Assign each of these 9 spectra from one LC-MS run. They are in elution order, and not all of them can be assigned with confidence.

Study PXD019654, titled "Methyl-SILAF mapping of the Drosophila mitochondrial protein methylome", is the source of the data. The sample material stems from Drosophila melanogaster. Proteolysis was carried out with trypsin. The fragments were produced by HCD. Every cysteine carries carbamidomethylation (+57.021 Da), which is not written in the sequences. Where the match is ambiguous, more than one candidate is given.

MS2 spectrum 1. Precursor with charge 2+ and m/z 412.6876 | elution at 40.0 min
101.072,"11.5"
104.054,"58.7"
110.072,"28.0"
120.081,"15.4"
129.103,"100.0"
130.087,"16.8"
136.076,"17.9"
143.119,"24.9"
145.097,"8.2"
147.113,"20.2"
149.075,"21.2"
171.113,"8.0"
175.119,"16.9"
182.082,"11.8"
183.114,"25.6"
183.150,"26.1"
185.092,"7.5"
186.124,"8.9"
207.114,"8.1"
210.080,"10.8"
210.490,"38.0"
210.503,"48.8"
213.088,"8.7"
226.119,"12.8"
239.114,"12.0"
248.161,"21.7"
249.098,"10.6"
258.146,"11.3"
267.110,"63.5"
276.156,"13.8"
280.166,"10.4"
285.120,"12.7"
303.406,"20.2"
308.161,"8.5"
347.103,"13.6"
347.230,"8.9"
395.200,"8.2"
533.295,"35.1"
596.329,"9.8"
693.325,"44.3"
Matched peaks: 147.113 = y1; 248.161 = y2; 347.230 = y3; 533.295 = y5; 693.325 = y6; 129.103 = y1-H2O; 130.087 = y1-NH3; 258.146 = y5-H2O++; 347.103 = internal CGE; 104.054 = imm M
Peptide candidates:
- MCGEVTK | 99%
Precursor mass error: +4.6 ppm; Matched intensity: 38%

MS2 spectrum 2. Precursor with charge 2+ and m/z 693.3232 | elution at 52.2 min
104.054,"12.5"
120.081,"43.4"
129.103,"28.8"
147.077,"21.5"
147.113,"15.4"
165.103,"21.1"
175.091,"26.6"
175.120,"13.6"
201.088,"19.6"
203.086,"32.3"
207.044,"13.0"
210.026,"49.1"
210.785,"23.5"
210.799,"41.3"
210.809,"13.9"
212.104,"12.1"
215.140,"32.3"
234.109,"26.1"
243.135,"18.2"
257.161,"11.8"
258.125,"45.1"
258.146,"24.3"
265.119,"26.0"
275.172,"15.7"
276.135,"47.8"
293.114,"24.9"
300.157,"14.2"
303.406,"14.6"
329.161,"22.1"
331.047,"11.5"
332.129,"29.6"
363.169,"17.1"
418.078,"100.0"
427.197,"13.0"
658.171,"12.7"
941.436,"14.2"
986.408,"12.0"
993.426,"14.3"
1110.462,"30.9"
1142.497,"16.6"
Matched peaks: 427.197 = y4; 941.436 = y8; 203.086 = b2; 332.129 = b3; 175.091 = a2; 104.054 = imm M
Peptide candidates:
- MAELEEQKHEAA | 60%

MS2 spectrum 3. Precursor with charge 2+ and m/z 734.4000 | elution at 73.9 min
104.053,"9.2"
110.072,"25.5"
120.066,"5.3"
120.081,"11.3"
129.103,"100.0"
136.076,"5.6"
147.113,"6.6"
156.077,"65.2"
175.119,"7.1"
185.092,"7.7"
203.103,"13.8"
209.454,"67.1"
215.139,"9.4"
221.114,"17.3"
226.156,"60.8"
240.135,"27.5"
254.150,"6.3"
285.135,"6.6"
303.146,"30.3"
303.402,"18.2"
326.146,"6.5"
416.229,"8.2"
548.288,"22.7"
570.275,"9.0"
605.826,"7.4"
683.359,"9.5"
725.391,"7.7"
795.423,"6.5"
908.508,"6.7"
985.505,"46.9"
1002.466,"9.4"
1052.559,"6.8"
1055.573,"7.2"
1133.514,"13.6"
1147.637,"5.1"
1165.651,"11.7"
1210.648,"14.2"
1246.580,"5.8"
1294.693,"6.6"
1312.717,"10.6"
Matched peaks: 156.077 = y1; 303.146 = y2; 416.229 = y3; 985.505 = y8; 1210.648 = y10; 605.826 = y10++; 1052.559 = b9; 1165.651 = b10; 1312.717 = b11; 285.135 = y2-H2O; 548.288 = y9-H2O++; 240.135 = b2-H2O; 1147.637 = b10-H2O; 1294.693 = b11-H2O; 725.391 = parent-H2O++; 226.156 = internal KP; 570.275 = internal PETEI; 683.359 = internal PETEII; 110.072 = imm H; 120.081 = imm F
Peptide candidates:
- EKPKPETEIIFH | 90%
Precursor mass error: +5.8 ppm; Matched intensity: 54%; Organism: Drosophila melanogaster

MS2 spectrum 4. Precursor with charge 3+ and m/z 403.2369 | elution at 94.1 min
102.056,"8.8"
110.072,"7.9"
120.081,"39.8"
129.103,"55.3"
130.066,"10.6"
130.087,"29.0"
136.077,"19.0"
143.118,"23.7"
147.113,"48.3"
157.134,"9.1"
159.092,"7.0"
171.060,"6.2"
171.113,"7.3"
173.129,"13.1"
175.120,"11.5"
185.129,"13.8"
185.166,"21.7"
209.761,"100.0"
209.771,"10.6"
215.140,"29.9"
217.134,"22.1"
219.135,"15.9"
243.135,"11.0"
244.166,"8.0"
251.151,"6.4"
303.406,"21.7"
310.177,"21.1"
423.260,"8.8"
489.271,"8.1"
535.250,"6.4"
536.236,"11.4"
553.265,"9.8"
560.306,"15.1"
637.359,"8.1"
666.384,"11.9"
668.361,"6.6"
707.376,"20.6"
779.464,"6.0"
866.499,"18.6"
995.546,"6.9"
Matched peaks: 147.113 = y1; 310.177 = y2; 423.260 = y3; 666.384 = y5; 779.464 = y6; 866.499 = y7; 995.546 = y8; 129.103 = y1-H2O; 130.087 = y1-NH3; 489.271 = y8-H2O++; 185.166 = a2; 102.056 = imm E; 136.077 = imm Y
Peptide candidates:
- VLESLKDLYK | 99%
Precursor mass error: +2.4 ppm; Matched intensity: 37%; Organism: Drosophila melanogaster

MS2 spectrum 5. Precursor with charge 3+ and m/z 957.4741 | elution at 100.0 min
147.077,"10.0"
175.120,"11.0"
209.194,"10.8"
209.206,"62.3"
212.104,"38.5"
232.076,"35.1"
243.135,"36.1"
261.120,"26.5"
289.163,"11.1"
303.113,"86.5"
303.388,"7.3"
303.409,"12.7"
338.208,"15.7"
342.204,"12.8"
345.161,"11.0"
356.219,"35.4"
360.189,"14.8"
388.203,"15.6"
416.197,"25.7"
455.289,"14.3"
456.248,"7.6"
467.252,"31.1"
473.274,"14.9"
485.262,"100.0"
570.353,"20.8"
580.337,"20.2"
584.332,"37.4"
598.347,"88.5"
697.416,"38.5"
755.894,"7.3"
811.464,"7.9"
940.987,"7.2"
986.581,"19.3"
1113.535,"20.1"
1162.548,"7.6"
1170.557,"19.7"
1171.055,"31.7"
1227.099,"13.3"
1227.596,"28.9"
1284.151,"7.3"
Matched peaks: 175.120 = y1; 986.581 = y9; 940.987 = y18++; 1113.535 = y21++; 1170.557 = y22++; 1227.099 = y23++; 232.076 = b2; 303.113 = b3; 416.197 = b4; 388.203 = a4; 342.204 = internal LEV; 345.161 = internal CAI; 1171.055 = y22++ isotope; 1227.596 = y23++ isotope
Peptide candidates:
- ACAILNGCQGQSVGSYTDSAGLEVVRR with an M+2 precursor | 80%
- ACAILN[Deamidated]GCQGQSVGSYTDSAGLEVVRR with an M+1 precursor | 10%
Organism: Drosophila melanogaster

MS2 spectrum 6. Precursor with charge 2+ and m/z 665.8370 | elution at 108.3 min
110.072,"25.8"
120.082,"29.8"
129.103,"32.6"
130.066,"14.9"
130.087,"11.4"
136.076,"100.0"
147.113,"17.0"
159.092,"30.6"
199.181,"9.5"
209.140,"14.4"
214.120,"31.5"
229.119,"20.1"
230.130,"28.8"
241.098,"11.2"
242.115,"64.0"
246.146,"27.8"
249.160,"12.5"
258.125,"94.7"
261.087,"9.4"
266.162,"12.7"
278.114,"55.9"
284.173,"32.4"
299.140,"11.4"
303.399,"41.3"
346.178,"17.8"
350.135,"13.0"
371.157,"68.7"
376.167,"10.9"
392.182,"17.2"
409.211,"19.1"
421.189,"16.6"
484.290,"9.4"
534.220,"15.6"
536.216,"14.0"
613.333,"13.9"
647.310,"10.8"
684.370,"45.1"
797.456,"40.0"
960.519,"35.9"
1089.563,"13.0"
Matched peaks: 147.113 = y1; 284.173 = y2; 484.290 = y4; 613.333 = y5; 684.370 = y6; 797.456 = y7; 960.519 = y8; 1089.563 = y9; 242.115 = b2; 371.157 = b3; 534.220 = b4; 647.310 = b5; 129.103 = y1-H2O; 130.087 = y1-NH3; 266.162 = y2-H2O; 214.120 = a2; 229.119 = internal VE; 392.182 = internal VEY; 110.072 = imm H; 136.076 = imm Y
Peptide candidates:
- [Formyl]-NVEYLAESIHK | 90%
Precursor mass error: +2.2 ppm; Matched intensity: 56%

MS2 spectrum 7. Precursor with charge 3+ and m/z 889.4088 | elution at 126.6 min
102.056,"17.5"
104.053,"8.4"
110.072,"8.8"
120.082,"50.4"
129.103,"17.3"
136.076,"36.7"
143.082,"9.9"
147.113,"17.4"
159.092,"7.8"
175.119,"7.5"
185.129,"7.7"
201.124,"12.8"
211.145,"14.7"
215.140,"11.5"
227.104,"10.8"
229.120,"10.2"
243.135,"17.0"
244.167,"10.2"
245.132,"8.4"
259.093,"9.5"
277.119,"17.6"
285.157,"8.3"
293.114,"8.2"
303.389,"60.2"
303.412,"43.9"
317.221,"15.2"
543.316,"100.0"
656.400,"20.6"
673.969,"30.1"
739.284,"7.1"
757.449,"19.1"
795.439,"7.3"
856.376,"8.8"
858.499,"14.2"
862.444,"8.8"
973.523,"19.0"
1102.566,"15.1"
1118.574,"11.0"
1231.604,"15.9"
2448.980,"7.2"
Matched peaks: 147.113 = y1; 317.221 = y3; 543.316 = y5; 656.400 = y6; 757.449 = y7; 858.499 = y8; 973.523 = y9; 1102.566 = y10; 1231.604 = y11; 856.376 = b7; 129.103 = y1-H2O; 201.124 = internal VE-CO; 211.145 = internal LP; 215.140 = internal TL; 227.104 = internal PE; 229.120 = internal VE; 259.093 = internal EE; 277.119 = internal EF; 293.114 = internal YE; 102.056 = imm E; 120.082 = imm F; 136.076 = imm Y
Peptide candidates:
- STYEEFVEGTGSFEEDTTLPEGLK with an M+1 precursor | 90%
Matched intensity: 63%; Organism: Drosophila melanogaster

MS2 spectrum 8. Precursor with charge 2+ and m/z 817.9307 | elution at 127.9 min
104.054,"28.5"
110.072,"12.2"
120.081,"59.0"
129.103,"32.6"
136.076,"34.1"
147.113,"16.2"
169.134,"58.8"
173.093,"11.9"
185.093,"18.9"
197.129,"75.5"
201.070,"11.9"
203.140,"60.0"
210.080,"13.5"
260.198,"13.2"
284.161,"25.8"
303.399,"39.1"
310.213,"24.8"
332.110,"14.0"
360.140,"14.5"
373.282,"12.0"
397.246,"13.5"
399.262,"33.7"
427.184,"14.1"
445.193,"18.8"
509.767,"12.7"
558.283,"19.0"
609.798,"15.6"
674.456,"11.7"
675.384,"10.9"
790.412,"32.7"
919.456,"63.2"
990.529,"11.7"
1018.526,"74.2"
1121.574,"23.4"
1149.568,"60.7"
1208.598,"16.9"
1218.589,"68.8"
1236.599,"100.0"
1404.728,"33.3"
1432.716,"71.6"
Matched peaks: 203.140 = y2; 399.262 = y4; 675.384 = b5; 790.412 = b6; 919.456 = b7; 1018.526 = b8; 509.767 = b8++; 1149.568 = b9; 1236.599 = b10; 1432.716 = b12; 1218.589 = b10-H2O; 609.798 = b10-H2O++; 990.529 = a8; 1121.574 = a9; 1208.598 = a10; 1404.728 = a12; 169.134 = internal PV-CO; 185.093 = internal SP; 197.129 = internal PV; 284.161 = internal SPV; 310.213 = internal PVI; 397.246 = internal SPVI; 104.054 = imm M; 136.076 = imm Y
Peptide candidates:
- RLELYDEVMSPVIA | 99%
Precursor mass error: +5.1 ppm; Matched intensity: 76%; Organism: Drosophila melanogaster

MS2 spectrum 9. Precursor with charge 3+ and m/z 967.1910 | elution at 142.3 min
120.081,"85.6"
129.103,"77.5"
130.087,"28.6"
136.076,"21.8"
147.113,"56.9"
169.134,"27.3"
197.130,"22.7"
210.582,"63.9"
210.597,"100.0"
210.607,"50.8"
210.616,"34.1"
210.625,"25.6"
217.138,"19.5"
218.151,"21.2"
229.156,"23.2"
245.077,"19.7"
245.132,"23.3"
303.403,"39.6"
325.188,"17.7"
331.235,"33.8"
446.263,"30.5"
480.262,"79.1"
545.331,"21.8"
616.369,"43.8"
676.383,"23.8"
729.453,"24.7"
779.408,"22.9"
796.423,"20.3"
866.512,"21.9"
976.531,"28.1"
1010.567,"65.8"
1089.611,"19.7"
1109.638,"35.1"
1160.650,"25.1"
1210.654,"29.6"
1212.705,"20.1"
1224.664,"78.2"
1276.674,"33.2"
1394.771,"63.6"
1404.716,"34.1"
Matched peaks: 147.113 = y1; 218.151 = y2; 331.235 = y3; 446.263 = y4; 545.331 = y5; 616.369 = y6; 729.453 = y7; 866.512 = y8; 1010.567 = y10; 1109.638 = y11; 1224.664 = y12; 1394.771 = y14; 480.262 = b4; 676.383 = b6; 976.531 = b10; 1089.611 = b11; 1160.650 = b12; 1404.716 = b14; 129.103 = y1-H2O; 130.087 = y1-NH3; 169.134 = internal PV-CO; 197.130 = internal PV; 245.077 = internal DE; 325.188 = internal PVGA; 120.081 = imm F
Peptide candidates:
- KFGFPVGAATLADEVGIDVGSHIAVDLAK with an M+2 precursor | 99%
Matched intensity: 65%; Organism: Drosophila melanogaster